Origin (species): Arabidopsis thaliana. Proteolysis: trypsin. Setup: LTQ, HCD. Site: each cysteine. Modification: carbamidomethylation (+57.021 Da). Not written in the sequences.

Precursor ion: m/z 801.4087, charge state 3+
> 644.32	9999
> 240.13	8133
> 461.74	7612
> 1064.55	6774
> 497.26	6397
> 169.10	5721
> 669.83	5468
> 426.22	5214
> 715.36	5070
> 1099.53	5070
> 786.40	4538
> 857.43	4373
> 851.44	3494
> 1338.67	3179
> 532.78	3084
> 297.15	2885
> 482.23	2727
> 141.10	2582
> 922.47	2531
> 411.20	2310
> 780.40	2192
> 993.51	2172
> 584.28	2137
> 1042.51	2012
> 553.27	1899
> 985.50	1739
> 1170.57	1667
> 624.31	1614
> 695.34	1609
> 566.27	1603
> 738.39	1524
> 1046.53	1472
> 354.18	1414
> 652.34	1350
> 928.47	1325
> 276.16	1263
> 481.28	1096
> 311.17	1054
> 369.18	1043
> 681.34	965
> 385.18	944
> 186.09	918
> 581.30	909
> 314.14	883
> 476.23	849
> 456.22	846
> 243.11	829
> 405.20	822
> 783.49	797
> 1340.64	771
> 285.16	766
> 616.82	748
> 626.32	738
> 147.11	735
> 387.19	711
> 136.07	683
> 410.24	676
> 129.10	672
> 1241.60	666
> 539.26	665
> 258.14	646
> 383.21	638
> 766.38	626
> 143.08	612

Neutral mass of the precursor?
Multiplying (m/z − 1.00728) by 3 gives a neutral mass of 2401.204 Da.

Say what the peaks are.
147.11,y1
276.16,y2
405.20,y3
476.23,y4
644.32,y6
715.36,y7
786.40,y8
857.43,y9
928.47,y10
985.50,y11
1042.51,y12
1099.53,y13
1170.57,y14
1241.60,y15
1338.67,y16
669.83,y16++
285.16,b4
456.22,b7
584.28,b9
780.40,b11
851.44,b12
922.47,b13
993.51,b14
1064.55,b15
258.14,y2-H2O
387.19,y3-H2O
626.32,y6-H2O
566.27,b9-H2O
1046.53,b15-H2O
129.10,a2
141.10,internal AP-CO
143.08,internal AA
169.10,internal AP
186.09,internal GAG
240.13,internal AAP
243.11,internal GAGG
297.15,internal PAAG
311.17,internal AAAP
354.18,internal PAAGG
369.18,internal PAAE
410.24,internal PVAAA
411.20,internal PAAGGG
481.28,internal PVAAAA

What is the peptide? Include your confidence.
VGAGGGGGAPVAAAAPAAGGGAAAAPAAEEK
Certainty: 99%
Not ruled out: none